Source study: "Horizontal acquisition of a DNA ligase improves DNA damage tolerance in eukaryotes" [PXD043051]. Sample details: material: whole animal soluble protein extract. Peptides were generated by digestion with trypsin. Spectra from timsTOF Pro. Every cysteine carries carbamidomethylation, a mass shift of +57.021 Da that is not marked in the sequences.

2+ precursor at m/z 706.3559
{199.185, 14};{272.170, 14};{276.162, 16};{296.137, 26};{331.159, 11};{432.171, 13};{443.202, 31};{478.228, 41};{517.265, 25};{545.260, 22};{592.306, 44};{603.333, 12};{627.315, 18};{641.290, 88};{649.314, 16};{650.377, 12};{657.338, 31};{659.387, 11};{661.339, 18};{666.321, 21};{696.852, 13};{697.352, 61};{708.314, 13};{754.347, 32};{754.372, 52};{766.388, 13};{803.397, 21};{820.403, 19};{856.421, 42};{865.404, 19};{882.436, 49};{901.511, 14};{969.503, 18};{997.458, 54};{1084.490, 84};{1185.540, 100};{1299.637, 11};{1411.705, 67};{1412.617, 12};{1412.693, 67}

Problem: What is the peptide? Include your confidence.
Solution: LLTSDQLYSDTR
Reliability: 0.99

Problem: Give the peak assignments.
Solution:
478.228: y4
641.290: y5
754.372: y6
882.436: y7
997.458: y8
1084.490: y9
1185.540: y10
865.404: y7-17
697.352: prec-18(2+)
1411.705: prec
432.171: internal-TSDQ

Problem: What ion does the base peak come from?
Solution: Assignment for m/z 1185.540: y10, i.e. the last 10 residues (TSDQLYSDTR), charge 1+.

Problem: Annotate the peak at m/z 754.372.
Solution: It is y6 at m/z 754.372: the last 6 residues (LYSDTR), charge 1+.